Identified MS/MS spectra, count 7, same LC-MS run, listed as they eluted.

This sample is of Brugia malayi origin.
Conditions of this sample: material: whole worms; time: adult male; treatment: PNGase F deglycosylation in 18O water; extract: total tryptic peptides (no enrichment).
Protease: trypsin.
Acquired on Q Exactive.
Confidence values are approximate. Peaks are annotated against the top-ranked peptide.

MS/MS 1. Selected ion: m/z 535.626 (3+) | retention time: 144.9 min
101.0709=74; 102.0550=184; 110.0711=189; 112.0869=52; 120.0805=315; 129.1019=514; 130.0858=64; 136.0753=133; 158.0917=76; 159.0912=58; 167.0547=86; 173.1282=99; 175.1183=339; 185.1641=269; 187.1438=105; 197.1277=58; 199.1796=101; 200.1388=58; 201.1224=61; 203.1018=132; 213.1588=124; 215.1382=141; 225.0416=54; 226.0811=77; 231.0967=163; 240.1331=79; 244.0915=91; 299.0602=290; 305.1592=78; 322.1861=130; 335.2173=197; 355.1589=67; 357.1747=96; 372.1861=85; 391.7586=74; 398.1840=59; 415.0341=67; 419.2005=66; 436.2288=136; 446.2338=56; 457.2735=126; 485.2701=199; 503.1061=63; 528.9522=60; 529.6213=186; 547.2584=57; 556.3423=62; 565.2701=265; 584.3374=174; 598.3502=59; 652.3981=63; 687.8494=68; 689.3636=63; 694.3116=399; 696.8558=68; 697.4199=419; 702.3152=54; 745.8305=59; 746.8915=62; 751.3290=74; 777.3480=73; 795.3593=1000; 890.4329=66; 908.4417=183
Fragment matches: 102.0550 is immonium E | 112.0869 is immonium R-NH3 | 120.0805 is immonium F | 158.0917 is y1-NH3 | 175.1183 is y1 | 185.1641 is a2 | 187.1438 is LT-CO internal | 197.1277 is LT-H2O internal | 203.1018 is TE-CO internal | 213.1588 is b2 | 215.1382 is LT internal | 226.0811 is EN-H2O internal | 231.0967 is TE internal | 244.0915 is EN internal | 305.1592 is y2-NH3 | 322.1861 is y2 | 357.1747 is ENI internal | 372.1861 is KEN internal | 398.1840 is y6 2+ | 419.2005 is y3-NH3 | 436.2288 is y3 | 485.2701 is KENI internal | 529.6213 is p-H2O 3+ | 547.2584 is y4-H2O | 556.3423 is a5 | 565.2701 is y4 | 584.3374 is b5 | 687.8494 is y11-H2O 2+ | 694.3116 is y5 | 696.8558 is y11 2+ | 697.4199 is b6 | 777.3480 is y6-H2O | 795.3593 is y6 | 890.4329 is y7-H2O | 908.4417 is y7
Match: IVKENILTEENFR (prob. 0.99)
Share of listed intensity explained: 67%; Observed mass: 1603.856 Da

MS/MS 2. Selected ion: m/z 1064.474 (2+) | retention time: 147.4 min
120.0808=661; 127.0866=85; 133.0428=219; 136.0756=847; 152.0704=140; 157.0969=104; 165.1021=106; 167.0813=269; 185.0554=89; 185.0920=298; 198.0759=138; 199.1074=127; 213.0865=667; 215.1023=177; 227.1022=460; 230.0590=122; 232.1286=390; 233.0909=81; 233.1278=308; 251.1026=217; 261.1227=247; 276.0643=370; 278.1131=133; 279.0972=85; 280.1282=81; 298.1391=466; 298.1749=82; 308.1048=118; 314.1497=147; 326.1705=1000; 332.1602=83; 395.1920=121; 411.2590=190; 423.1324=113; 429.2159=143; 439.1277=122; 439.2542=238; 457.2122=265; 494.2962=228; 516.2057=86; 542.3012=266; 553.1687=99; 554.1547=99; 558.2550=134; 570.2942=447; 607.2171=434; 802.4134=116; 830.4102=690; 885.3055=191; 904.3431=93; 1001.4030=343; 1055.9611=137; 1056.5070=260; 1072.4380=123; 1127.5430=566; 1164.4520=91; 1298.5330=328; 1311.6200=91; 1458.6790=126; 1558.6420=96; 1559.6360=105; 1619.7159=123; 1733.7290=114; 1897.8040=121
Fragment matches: 120.0808 is immonium F | 133.0428 is immonium C(cam) | 136.0756 is immonium Y | 157.0969 is PS-CO internal | 167.0813 is PS-H2O internal | 185.0920 is PS internal | 199.1074 is PE-CO internal | 213.0865 is PD internal | 215.1023 is y2-NH3 | 227.1022 is PE internal | 232.1286 is y2 | 233.1278 is PY-CO internal | 251.1026 is DY-CO internal | 261.1227 is PY internal | 276.0643 is C[Carbamidomethyl]D internal | 278.1131 is YN internal | 279.0972 is DY internal | 280.1282 is PEA-H2O internal | 298.1391 is PEA internal | 298.1749 is a3 | 308.1048 is FC[Carbamidomethyl] internal | 314.1497 is PSF-H2O internal | 326.1705 is b3 | 332.1602 is PSF internal | 395.1920 is y3 | 411.2590 is a4 | 423.1324 is FC[Carbamidomethyl]D internal | 439.1277 is C[Carbamidomethyl]DY internal | 439.2542 is b4 | 457.2122 is PDLM internal | 542.3012 is a5 | 553.1687 is C[Carbamidomethyl]DYN internal | 558.2550 is PYPEA internal | 570.2942 is b5 | 607.2171 is PSFC[Carbamidomethyl]D internal | 802.4134 is a7 | 830.4102 is b7 | 904.3431 is y7 | 1001.4030 is y8 | 1055.9611 is p-NH3 2+ | 1056.5070 is b9 | 1072.4380 is y9 | 1127.5430 is b10 | 1298.5330 is y11 | 1311.6200 is b12 | 1558.6420 is y13 | 1559.6360 is y13 isotope
Match: LPDLMPYPEAPSFC[Carbamidomethyl]DYNV (prob. 0.99)
Share of listed intensity explained: 86%; Observed mass: 2126.933 Da

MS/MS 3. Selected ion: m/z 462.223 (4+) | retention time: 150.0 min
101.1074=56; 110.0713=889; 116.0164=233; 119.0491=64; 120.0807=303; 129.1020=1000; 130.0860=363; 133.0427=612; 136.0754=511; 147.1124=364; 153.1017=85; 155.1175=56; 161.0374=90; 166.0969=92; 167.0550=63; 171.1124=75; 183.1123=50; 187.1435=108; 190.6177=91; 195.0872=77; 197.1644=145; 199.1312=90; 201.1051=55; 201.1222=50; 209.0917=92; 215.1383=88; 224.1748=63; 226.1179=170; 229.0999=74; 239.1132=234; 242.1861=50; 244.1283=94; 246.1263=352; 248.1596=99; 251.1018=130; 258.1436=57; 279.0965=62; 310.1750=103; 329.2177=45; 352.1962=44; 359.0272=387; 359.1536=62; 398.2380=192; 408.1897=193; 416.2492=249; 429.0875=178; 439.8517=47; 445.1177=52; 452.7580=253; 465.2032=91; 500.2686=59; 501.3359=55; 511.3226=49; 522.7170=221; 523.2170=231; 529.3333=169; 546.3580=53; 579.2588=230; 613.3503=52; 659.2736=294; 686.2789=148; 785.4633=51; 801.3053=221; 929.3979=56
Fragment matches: 101.1074 is a1 | 129.1020 is y1-H2O | 130.0860 is y1-NH3 | 133.0427 is immonium C(cam) | 136.0754 is immonium Y | 147.1124 is y1 | 224.1748 is b2-H2O | 242.1861 is b2 | 248.1596 is y2 | 329.2177 is b3 | 359.1536 is DKD internal | 398.2380 is b4-H2O | 408.1897 is y3 | 416.2492 is b4 | 439.8517 is y10 3+ | 465.2032 is y7 2+ | 501.3359 is a5 | 511.3226 is b5-H2O | 522.7170 is y8 2+ | 523.2170 is y4 | 529.3333 is b5 | 579.2588 is y9 2+ | 659.2736 is y10 2+ | 686.2789 is y5 | 801.3053 is y6 | 929.3979 is y7
Match: KLSSLC[Carbamidomethyl]IDKDYDC[Carbamidomethyl]TK (prob. 0.99)
Share of listed intensity explained: 52%; Observed mass: 1844.863 Da

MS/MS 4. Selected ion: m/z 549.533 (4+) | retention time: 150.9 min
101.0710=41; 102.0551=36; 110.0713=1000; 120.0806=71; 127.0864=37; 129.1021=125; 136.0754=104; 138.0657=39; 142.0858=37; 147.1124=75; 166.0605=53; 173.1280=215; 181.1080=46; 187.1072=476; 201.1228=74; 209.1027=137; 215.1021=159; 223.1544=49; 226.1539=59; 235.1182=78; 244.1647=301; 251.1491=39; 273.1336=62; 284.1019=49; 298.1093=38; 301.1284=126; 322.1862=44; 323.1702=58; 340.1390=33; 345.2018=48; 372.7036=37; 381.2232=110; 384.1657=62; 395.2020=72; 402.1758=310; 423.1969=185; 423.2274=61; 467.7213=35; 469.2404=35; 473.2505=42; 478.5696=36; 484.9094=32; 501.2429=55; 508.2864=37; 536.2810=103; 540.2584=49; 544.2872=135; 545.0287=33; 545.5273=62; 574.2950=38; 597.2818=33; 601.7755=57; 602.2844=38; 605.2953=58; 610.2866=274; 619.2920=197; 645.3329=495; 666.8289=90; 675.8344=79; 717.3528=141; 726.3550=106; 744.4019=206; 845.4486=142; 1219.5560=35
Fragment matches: 110.0713 is immonium H | 129.1021 is y1-H2O | 136.0754 is immonium Y | 147.1124 is y1 | 173.1280 is TV-CO internal | 181.1080 is AH-CO internal | 187.1072 is a2 | 201.1228 is TV internal | 209.1027 is AH internal | 215.1021 is b2 | 223.1544 is HI-CO internal | 226.1539 is y2-H2O | 235.1182 is HP internal | 244.1647 is y2 | 251.1491 is HI internal | 273.1336 is YH-CO internal | 301.1284 is YH internal | 322.1862 is AHI internal | 323.1702 is y5 2+ | 372.7036 is y6 2+ | 381.2232 is y3 | 384.1657 is TYH-H2O internal | 395.2020 is a4 | 402.1758 is TYH internal | 423.1969 is b4 | 423.2274 is y7 2+ | 501.2429 is VTYH internal | 508.2864 is a5 | 536.2810 is b5 | 540.2584 is b10 2+ | 544.2872 is y4 | 545.0287 is p-H2O 4+ | 610.2866 is b12-H2O 2+ | 619.2920 is b12 2+ | 645.3329 is y5 | 666.8289 is b13-H2O 2+ | 675.8344 is b13 2+ | 717.3528 is b14-H2O 2+ | 726.3550 is b14 2+ | 744.4019 is y6 | 845.4486 is y7 | 1219.5560 is b12-H2O
Match: DVAHIKDNADGTITVTYHPK (prob. 0.99)
Share of listed intensity explained: 87%; Observed mass: 2194.103 Da

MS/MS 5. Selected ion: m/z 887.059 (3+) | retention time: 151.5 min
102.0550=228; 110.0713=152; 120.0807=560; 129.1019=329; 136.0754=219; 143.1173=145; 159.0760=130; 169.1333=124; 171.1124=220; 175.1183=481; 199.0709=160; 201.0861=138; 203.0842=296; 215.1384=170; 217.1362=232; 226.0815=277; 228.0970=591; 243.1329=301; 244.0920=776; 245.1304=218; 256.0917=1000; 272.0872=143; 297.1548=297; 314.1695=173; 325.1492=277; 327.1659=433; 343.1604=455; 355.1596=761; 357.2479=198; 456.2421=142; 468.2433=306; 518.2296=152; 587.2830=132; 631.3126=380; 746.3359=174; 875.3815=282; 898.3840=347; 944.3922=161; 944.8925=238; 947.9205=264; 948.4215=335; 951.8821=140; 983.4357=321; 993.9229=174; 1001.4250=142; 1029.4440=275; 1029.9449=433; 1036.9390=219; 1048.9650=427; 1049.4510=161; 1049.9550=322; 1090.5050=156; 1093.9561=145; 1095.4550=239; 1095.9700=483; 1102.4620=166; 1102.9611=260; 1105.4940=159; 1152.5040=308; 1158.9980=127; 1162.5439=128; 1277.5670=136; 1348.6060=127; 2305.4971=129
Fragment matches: 102.0550 is a1 | 120.0807 is immonium F | 175.1183 is y1 | 226.0815 is b2-H2O | 244.0920 is b2 | 325.1492 is b3-H2O | 343.1604 is b3 | 456.2421 is b4 | 518.2296 is y4 | 631.3126 is y5 | 746.3359 is y6 | 875.3815 is y7 | 1090.5050 is y9 | 1093.9561 is y19-NH3 2+ | 1102.4620 is y19 2+ | 1102.9611 is y19 2+ isotope | 1158.9980 is y20 2+
Match: ENVLM[Oxidation]AVSC[Carbamidomethyl]DTFDASKEDINNDR (prob. 0.90)
Share of listed intensity explained: 29%; Observed mass: 2658.155 Da

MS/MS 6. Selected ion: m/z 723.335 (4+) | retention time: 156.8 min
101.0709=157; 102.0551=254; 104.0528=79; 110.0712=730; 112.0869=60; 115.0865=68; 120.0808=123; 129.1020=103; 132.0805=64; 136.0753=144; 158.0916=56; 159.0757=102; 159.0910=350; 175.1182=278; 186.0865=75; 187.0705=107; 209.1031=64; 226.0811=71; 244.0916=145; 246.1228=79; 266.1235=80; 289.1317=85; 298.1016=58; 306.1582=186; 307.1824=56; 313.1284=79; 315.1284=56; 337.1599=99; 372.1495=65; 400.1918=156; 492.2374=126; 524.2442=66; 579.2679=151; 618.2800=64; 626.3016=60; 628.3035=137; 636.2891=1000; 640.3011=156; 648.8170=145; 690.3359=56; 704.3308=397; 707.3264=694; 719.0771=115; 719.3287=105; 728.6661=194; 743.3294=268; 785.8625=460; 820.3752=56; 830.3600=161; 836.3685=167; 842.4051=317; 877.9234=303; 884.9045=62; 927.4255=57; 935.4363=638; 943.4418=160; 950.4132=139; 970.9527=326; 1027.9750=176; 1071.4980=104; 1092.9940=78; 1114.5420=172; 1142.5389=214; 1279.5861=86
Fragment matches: 101.0709 is immonium Q | 102.0551 is immonium E | 104.0528 is immonium M | 110.0712 is immonium H | 112.0869 is immonium R-NH3 | 136.0753 is immonium Y | 158.0916 is y1-NH3 | 159.0757 is AD-CO internal | 159.0910 is immonium W | 175.1182 is y1 | 186.0865 is AN internal | 187.0705 is AD internal | 209.1031 is AH internal | 244.0916 is QD internal | 266.1235 is HQ internal | 289.1317 is y2-NH3 | 306.1582 is y2 | 315.1284 is ANE internal | 337.1599 is QAH internal | 372.1495 is ADAN internal | 400.1918 is b3 | 492.2374 is y3 | 524.2442 is b13 3+ | 579.2679 is y4 | 618.2800 is y5-H2O | 628.3035 is b5 | 636.2891 is y5 | 640.3011 is b11 2+ | 704.3308 is b12 2+ | 707.3264 is y6 | 719.0771 is p-NH3 4+ | 719.3287 is p-NH3 4+ isotope | 728.6661 is b19 3+ | 743.3294 is b6 | 785.8625 is b13 2+ | 830.3600 is b7 | 836.3685 is y7 | 842.4051 is b14 2+ | 877.9234 is b15 2+ | 935.4363 is b16 2+ | 943.4418 is b8 | 950.4132 is y8 | 970.9527 is b17 2+ | 1027.9750 is b18 2+ | 1071.4980 is b9 | 1114.5420 is a10 | 1142.5389 is b10 | 1279.5861 is b11
Match: RQDLDDSLQAHQYLADANEAGSWMR (prob. 0.99)
Share of listed intensity explained: 89%; Observed mass: 2889.311 Da

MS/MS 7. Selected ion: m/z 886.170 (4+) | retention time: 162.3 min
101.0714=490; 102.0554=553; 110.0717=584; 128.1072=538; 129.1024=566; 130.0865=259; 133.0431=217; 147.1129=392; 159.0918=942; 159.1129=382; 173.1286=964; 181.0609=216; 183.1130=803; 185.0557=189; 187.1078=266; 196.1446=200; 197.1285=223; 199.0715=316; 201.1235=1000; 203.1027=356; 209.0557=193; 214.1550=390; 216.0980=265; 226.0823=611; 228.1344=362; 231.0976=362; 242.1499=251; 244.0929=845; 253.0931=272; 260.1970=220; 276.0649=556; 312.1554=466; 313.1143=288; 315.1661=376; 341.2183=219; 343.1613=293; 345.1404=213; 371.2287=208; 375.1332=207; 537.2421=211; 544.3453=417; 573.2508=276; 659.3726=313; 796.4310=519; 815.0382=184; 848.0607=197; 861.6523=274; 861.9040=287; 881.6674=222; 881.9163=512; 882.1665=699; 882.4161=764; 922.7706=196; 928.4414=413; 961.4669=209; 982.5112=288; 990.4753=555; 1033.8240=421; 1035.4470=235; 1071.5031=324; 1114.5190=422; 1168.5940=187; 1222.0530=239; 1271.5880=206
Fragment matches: 101.0714 is immonium Q | 102.0554 is immonium E | 110.0717 is immonium H | 129.1024 is y1-H2O | 130.0865 is y1-NH3 | 133.0431 is immonium C(cam) | 147.1129 is y1 | 159.0918 is immonium W | 159.1129 is SV-CO internal | 173.1286 is a2 | 183.1130 is b2-H2O | 187.1078 is SV internal | 201.1235 is b2 | 203.1027 is TE-CO internal | 214.1550 is QL-CO internal | 216.0980 is EN-CO internal | 226.0823 is EN-H2O internal | 228.1344 is VQ internal | 231.0976 is TE internal | 242.1499 is QL internal | 244.0929 is EN internal | 253.0931 is HD internal | 260.1970 is y2 | 276.0649 is C[Carbamidomethyl]D internal | 312.1554 is b3-H2O | 315.1661 is SVQ internal | 341.2183 is VQL internal | 343.1613 is DLN internal | 345.1404 is TEN internal | 371.2287 is y3-NH3 | 375.1332 is VC[Carbamidomethyl]D internal | 544.3453 is y5 | 573.2508 is b5 | 659.3726 is y6 | 796.4310 is y7 | 815.0382 is y20 3+ | 848.0607 is y21 3+ | 881.6674 is p-H2O 4+ | 881.9163 is p-NH3 4+ | 882.1665 is p-NH3 4+ isotope | 882.4161 is p-NH3 4+ 2nd isotope | 928.4414 is y23 3+ | 961.4669 is y24 3+ | 982.5112 is y8 | 990.4753 is y25 3+ | 1071.5031 is y27 3+ | 1114.5190 is y28 3+ | 1168.5940 is y9 | 1222.0530 is y20 2+ | 1271.5880 is y21 2+
Match: VTENESVQLVC[Carbamidomethyl]DLNDKDADVEWWHDGVQIK (prob. 0.90)
Share of listed intensity explained: 85%; Observed mass: 3540.651 Da